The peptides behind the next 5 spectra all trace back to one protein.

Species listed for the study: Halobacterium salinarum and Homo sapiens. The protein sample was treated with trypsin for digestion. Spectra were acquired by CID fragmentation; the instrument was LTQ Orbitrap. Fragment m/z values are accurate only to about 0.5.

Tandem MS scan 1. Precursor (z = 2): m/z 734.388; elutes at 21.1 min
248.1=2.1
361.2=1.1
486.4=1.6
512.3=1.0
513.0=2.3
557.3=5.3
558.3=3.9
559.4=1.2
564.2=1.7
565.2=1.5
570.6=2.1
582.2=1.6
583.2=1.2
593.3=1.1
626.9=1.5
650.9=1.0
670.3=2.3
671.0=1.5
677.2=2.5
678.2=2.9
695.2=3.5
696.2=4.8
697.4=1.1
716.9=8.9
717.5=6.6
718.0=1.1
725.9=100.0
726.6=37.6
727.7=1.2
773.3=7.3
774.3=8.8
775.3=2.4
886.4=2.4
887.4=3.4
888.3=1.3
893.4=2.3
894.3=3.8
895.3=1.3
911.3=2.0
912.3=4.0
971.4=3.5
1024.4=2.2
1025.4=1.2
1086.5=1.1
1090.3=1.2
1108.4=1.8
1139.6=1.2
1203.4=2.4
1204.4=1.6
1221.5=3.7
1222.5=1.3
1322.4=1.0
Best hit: ESIDHISEPVITK (0.99)
Fragment ions: y2 (248.1); y5 (557.3); y7 (773.3); y8 (886.4); b6 (695.2); b6-18 (677.2); b6-17 (678.2); b8-18 (893.4)

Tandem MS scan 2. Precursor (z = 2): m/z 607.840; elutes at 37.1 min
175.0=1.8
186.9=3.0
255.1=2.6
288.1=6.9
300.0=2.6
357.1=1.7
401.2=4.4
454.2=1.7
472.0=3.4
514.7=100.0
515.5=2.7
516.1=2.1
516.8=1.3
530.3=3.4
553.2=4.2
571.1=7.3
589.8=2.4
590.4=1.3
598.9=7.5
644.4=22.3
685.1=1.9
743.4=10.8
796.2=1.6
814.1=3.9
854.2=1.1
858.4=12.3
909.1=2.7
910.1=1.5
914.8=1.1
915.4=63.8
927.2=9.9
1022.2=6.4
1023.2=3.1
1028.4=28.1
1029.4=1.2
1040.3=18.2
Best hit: SVIGDVNELIR (0.99)
Fragment ions: y1 (175.0); y2 (288.1); y3 (401.2); y4 (530.3); y5 (644.4); y6 (743.4); y7 (858.4); y8 (915.4); y9 (1028.4); y9^2 (514.7); b2 (186.9); b3 (300.0); b4 (357.1); b5 (472.0); b6 (571.1); b7 (685.1); b8 (814.1); b9 (927.2); b10 (1040.3); b6-18 (553.2); p-18^2 (598.9); y9+i (1029.4)

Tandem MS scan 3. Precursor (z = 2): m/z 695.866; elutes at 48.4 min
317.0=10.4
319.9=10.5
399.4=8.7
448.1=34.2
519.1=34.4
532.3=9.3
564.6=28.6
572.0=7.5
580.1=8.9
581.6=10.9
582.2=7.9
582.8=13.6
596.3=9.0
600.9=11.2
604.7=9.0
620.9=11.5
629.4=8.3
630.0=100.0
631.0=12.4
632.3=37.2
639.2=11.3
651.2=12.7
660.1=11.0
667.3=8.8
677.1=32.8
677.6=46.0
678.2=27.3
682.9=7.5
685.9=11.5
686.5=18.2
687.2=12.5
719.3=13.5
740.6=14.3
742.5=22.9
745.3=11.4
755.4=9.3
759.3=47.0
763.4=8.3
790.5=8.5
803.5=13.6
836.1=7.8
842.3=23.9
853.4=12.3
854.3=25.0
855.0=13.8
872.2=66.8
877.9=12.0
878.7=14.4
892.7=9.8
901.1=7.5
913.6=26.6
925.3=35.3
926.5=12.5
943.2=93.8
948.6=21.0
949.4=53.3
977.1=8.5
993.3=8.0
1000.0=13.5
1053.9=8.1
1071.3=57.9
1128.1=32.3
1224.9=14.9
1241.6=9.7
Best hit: TTLTDNLLAGAGMI (0.99)
Fragment ions: y3 (319.9); y5 (448.1); y6 (519.1); y7 (632.3); y8 (745.3); b5 (532.3); b7 (759.3); b8 (872.2); b9 (943.2); b11 (1071.3); y9-17 (842.3); b8-18 (854.3); b9-18 (925.3); b9-18+i (926.5)

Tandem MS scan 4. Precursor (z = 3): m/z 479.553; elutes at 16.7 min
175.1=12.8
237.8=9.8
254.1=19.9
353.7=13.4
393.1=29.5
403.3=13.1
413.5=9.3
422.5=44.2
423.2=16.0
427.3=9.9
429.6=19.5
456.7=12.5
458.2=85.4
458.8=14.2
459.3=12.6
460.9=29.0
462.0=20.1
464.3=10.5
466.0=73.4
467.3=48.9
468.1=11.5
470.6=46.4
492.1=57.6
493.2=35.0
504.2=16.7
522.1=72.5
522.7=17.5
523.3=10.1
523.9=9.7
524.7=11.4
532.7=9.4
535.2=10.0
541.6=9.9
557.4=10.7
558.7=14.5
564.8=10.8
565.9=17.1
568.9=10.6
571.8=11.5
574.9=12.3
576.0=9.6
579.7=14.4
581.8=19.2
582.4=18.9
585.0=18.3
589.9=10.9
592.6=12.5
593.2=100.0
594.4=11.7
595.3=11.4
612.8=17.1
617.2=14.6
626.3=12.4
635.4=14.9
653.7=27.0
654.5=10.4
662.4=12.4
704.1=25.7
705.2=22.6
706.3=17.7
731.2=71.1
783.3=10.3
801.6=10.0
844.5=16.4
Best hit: RGDADSEIAESMR (0.99)
Fragment ions: y1 (175.1); y3 (393.1); y4 (522.1); y5 (593.2); y6^2 (353.7); b7 (731.2); b8^2 (422.5); b9^2 (458.2); b10^2 (522.7); y5+i (594.4)

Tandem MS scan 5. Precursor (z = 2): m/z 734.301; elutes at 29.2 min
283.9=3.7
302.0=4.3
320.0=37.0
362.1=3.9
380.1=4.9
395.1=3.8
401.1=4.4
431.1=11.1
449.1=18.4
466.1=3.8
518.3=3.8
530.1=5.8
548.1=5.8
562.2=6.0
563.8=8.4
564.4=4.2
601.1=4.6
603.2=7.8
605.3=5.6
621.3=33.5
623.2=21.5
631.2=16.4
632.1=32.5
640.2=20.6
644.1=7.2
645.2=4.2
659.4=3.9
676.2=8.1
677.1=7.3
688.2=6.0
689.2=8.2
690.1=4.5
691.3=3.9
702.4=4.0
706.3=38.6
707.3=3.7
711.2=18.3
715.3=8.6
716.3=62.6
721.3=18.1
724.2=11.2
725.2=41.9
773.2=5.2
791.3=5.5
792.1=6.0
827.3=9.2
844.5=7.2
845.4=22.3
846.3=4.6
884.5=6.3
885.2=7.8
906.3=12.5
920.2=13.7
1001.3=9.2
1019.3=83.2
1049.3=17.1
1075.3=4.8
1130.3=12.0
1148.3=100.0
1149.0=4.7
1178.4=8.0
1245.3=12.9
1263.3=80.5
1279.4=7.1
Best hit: GMTEEKDDIEDW (0.99)
Fragment ions: y2 (320.0); y3 (449.1); y4 (562.2); y6 (792.1); y7 (920.2); y8 (1049.3); y9 (1178.4); y10 (1279.4); y10^2 (640.2); y11^2 (706.3); b5 (548.1); b6 (676.2); b7 (791.3); b8 (906.3); b9 (1019.3); b10 (1148.3); b11 (1263.3); b11^2 (632.1); y2-18 (302.0); y3-18 (431.1); y10-18^2 (631.2); b4-18 (401.1); b5-18 (530.1); b7-18 (773.2); b9-18 (1001.3); b10-18 (1130.3); b11-18 (1245.3); p-18^2 (725.2)

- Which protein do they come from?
  Elongation factor 2 (fusA, Q9HM85, Halobacterium salinarum).

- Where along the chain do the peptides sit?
  TTLTDNLLAGAGMI (35-48), SVIGDVNELIR (170-180), GMTEEKDDIEDW (181-192), RGDADSEIAESMR (273-285), ESIDHISEPVITK (382-394).

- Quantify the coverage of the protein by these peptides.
  9% (63 of 728 residues).